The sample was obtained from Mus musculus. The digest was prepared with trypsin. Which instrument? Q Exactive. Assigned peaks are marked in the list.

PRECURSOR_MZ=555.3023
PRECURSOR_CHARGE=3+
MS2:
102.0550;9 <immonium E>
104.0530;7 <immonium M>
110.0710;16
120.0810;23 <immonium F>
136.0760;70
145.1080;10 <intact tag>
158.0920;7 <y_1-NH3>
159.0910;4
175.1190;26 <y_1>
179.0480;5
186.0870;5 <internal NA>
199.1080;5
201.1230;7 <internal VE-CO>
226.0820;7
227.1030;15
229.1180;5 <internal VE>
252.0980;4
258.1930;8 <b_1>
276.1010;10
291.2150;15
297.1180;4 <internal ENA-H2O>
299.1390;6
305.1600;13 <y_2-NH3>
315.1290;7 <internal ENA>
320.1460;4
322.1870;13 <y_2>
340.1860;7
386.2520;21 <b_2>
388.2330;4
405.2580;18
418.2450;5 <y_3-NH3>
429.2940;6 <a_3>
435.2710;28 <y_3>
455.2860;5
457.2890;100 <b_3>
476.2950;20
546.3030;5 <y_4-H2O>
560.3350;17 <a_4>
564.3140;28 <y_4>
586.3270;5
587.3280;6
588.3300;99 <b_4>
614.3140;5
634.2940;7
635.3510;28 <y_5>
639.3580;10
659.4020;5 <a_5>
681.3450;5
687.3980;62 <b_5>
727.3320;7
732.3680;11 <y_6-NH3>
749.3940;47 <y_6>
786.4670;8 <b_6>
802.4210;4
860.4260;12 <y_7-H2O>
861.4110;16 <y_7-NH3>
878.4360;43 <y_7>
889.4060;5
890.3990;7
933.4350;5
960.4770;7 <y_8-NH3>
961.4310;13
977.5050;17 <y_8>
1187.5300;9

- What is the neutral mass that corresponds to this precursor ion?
  Taking the proton mass 1.00728 off the m/z and then multiplying by 3 gives 1662.885 Da.

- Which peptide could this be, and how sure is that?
  [iTRAQ4plex]-IQAMVVENAELFR (99%)